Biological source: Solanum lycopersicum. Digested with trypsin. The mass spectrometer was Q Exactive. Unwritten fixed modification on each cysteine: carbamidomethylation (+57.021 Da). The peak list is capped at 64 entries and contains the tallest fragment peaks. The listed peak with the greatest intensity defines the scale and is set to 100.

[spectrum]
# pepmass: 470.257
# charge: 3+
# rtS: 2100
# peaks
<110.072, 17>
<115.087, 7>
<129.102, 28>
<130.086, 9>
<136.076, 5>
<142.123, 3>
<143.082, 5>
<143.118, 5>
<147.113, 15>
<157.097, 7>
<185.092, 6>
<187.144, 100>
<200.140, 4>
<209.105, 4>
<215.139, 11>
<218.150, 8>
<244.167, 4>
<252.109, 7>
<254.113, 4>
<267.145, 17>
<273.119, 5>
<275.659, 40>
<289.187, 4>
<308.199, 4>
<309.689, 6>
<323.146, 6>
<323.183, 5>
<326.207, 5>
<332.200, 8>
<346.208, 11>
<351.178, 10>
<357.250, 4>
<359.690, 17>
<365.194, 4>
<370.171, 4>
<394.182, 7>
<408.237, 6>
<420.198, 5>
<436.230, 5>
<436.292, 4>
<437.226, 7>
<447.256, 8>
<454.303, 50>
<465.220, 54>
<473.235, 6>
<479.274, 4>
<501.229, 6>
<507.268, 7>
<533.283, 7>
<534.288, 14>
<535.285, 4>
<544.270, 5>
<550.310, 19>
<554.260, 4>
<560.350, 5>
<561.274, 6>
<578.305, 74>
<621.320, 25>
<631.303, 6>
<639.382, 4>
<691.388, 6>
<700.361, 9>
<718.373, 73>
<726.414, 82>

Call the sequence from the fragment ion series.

Precursor record: m/z 470.257 | charge 3+ | neutral mass 1407.749 Da.

From the C-terminus, the y series, with water plus one proton (19.018) as its origin:
y1 147.113: +128.095 = K
y2 218.150: +71.037 = A
y3 289.187: +71.037 = A
y4 346.208: +57.021 = G
y5 447.256: +101.048 = T
y6 534.288: +87.032 = S
y7 621.320: +87.032 = S
y8 718.373: +97.053 = P
Delta mass, final y ion to intact peptide (MH+): 690.38 = an open gap

Here is the b series, read from the N-terminus and starting from a proton (1.007):
b2 143.082: +142.075 = perhaps A + A
b4 351.178: +208.096 = possibly A + H
b5 465.220: +114.042 = N
b6 578.305: +113.085 = L/I
b7 691.388: +113.083 = L/I

Partial sequence: [142.075 Da][208.096 Da]NLLPSSTGAAK. Mass does not tell L from I, so L stands for either.

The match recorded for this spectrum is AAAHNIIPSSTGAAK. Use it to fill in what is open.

AA accounts for the 142.075 gap (calc. 142.074).
AH accounts for the 208.096 gap (calc. 208.096).
Calculated mass 1407.747 Da; observed 1407.749 Da.

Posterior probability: 99%
Assigned peaks: y1 = 147.11 | y2 = 218.15 | y3 = 289.19 | y4 = 346.21 | y5 = 447.26 | y6 = 534.29 | y7 = 621.32 | y8 = 718.37 | y8^2+ = 359.69 | b2 = 143.08 | b4 = 351.18 | b5 = 465.22 | b6 = 578.31 | b7 = 691.39 | y1-H2O = 129.10 | y1-NH3 = 130.09 | y2-H2O = 200.14 | y8-H2O = 700.36 | b6-NH3 = 561.27 | a2 = 115.09 | a4 = 323.18 | a5 = 437.23 | a6 = 550.31 | internal-PS-CO = 157.10 | internal-PS = 185.09 | internal-AH = 209.11 | internal-HN = 252.11 | internal-AHN = 323.15 | internal-HNI = 365.19 | internal-AAHN = 394.18 | internal-AHNI = 436.23 | internal-PSSTGA = 501.23 | imm. H = 110.07